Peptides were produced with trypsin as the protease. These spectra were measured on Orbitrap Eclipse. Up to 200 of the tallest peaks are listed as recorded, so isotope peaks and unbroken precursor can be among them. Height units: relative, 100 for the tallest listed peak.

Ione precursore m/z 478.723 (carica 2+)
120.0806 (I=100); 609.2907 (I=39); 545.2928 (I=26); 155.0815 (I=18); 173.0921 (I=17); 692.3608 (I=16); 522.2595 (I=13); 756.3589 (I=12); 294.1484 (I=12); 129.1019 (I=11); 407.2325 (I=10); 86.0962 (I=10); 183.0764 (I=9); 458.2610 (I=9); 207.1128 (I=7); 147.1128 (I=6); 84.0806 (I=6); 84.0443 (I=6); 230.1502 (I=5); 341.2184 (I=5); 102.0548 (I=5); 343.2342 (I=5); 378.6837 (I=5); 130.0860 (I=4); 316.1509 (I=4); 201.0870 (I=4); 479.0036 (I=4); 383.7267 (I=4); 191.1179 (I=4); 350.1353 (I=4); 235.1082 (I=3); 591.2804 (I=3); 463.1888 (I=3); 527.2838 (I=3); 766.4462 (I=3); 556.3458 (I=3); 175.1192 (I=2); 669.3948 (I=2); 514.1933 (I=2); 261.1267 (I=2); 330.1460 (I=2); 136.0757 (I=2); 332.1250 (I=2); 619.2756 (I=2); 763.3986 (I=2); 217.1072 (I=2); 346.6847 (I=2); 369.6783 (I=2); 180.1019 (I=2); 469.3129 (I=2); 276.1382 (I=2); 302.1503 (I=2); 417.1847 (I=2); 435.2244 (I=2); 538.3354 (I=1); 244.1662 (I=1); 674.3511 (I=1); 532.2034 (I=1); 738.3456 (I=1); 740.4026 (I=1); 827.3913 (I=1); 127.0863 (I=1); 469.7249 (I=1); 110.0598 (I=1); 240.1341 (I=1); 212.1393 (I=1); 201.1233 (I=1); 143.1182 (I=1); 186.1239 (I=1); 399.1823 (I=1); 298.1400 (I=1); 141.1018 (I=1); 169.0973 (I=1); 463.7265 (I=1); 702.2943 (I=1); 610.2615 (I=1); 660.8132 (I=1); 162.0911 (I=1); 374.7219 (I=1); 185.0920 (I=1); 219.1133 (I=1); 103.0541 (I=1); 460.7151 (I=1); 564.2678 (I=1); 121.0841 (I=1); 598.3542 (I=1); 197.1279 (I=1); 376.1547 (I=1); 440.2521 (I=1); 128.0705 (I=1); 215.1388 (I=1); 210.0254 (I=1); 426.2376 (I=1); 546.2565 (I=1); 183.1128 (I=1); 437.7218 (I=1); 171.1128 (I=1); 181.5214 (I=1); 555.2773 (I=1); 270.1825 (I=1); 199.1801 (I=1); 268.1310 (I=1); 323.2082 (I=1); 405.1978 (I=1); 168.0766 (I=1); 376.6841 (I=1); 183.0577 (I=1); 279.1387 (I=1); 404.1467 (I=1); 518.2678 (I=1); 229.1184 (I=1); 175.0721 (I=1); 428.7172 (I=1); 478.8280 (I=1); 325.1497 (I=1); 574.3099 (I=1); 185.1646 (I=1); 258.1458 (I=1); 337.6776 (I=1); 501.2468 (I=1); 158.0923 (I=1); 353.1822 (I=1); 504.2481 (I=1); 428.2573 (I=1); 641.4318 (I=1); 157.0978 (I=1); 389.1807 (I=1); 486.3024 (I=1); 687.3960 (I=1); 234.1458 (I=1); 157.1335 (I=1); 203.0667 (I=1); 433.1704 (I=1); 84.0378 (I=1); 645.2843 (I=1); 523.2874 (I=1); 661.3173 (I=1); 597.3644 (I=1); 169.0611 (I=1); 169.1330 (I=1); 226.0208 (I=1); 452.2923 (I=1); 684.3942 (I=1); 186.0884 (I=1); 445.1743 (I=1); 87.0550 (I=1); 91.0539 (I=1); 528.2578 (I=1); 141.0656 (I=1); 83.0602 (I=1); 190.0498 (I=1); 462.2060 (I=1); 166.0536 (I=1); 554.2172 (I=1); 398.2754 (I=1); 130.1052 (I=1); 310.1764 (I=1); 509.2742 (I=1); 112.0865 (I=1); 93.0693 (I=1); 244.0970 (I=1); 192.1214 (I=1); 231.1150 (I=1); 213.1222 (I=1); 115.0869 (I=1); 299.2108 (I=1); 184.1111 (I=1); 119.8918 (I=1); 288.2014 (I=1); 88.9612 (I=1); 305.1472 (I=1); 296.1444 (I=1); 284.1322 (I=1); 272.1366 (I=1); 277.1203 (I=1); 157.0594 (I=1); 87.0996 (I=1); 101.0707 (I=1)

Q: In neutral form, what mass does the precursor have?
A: 955.431 Da, calculated as (m/z − 1.00728) × 2.

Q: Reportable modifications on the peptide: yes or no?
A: Yes. Modification(s): oxidation on M7.

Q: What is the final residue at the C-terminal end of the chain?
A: The residue is lysine (K).

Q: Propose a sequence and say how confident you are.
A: EAFSDLM(ox)K
Reliability: confident
Lower-ranked matches: none in contention

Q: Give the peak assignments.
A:
| m/z | ion |
|---|---|
| 84.0443 | immonium E-H2O |
| 84.0806 | immonium K-NH3 |
| 86.0962 | immonium L/I |
| 87.0996 | immonium L/I iso1 |
| 102.0548 | a1 |
| 120.0806 | immonium F |
| 121.0841 | immonium F iso1 |
| 129.1019 | y1-H2O |
| 130.0860 | y1-NH3 |
| 130.1052 | y1-H2O iso1 |
| 147.1128 | y1 |
| 173.0921 | a2 |
| 175.0721 | internal SD-CO |
| 183.0764 | b2-H2O |
| 191.1179 | internal AF-CO |
| 192.1214 | internal AF-CO iso1 |
| 201.0870 | b2 |
| 201.1233 | internal DL-CO |
| 203.0667 | internal SD |
| 207.1128 | internal FS-CO |
| 219.1133 | internal AF |
| 229.1184 | internal DL |
| 230.1502 | y2-CH4SO |
| 235.1082 | internal FS |
| 261.1267 | internal LM(ox) |
| 276.1382 | y2-H2O |
| 277.1203 | y2-NH3 |
| 294.1484 | y2 |
| 296.1444 | y5-H2O^2 |
| 298.1400 | internal SDL-H2O |
| 305.1472 | y5^2 |
| 316.1509 | internal SDL |
| 330.1460 | b3-H2O |
| 332.1250 | internal FSD-H2O |
| 343.2342 | y3-CH4SO |
| 346.6847 | y6-CH4SO^2 |
| 350.1353 | internal FSD |
| 369.6783 | y6-H2O^2 |
| 376.1547 | internal DLM(ox) |
| 378.6837 | y6^2 |
| 405.1978 | y7-H2O^2 |
| 407.2325 | y3 |
| 458.2610 | y4-CH4SO |
| 463.1888 | internal SDLM(ox) |
| 504.2481 | y4-H2O |
| 522.2595 | y4 |
| 532.2034 | b5-H2O |
| 545.2928 | y5-CH4SO |
| 591.2804 | y5-H2O |
| 609.2907 | y5 |
| 645.2843 | b6-H2O |
| 692.3608 | y6-CH4SO |
| 738.3456 | y6-H2O |
| 756.3589 | y6 |
| 763.3986 | y7-CH4SO |
| 827.3913 | y7 |

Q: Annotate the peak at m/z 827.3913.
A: That's y7 at m/z 827.3913, in other words the last 7 residues (AFSDLMK), charge 1+.